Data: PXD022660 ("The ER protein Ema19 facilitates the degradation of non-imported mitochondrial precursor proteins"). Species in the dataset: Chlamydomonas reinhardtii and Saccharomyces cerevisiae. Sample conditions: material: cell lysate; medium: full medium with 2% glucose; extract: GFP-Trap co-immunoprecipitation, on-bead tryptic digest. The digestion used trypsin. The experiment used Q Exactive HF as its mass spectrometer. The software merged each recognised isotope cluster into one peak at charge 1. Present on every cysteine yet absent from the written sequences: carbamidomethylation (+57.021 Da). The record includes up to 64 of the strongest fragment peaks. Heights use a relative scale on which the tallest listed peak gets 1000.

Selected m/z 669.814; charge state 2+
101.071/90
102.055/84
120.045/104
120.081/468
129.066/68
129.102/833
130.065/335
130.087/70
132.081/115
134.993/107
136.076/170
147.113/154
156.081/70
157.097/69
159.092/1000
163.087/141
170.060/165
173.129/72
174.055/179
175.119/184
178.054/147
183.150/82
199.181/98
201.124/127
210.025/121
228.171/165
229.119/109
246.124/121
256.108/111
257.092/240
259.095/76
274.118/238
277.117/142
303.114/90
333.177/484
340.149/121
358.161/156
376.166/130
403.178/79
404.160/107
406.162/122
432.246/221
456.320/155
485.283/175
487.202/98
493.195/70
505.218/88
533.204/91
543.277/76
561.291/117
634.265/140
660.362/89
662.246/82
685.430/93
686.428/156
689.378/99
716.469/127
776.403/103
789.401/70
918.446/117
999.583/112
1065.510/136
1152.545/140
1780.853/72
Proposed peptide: WSFEEVEVKDA
Certainty: very strong
Runners-up: n/a
PTMs: none; Chemical formula: C61H87N13O21; Calculated monoisotopic mass: 1337.6139 Da; Share of listed intensity explained: 40%; Backbone bonds with an ion: 8 of 10; Source protein: Small ribosomal subunit protein uS7 (RPS5, P26783); Organism: Saccharomyces cerevisiae; Observed mass: 1337.613 Da; Specificity: one end was not made by the enzyme; Residues whose order the peaks leave open: K9-A11
Peak labels: 102.055 (imm. E) | 120.081 (imm. F) | 159.092 (imm. W) | 246.124 (a2) | 256.108 (b2-H2O) | 274.118 (b2) | 333.177 (y3) | 340.149 (internal EEV-H2O) | 358.161 (internal EEV) | 403.178 (b3-H2O) | 406.162 (internal FEE) | 432.246 (y4) | 487.202 (internal EEVE) | 493.195 (internal SFEE) | 543.277 (y5-H2O) | 561.291 (y5) | 660.362 (y6) | 789.401 (y7) | 918.446 (y8) | 1065.510 (y9) | 1152.545 (y10)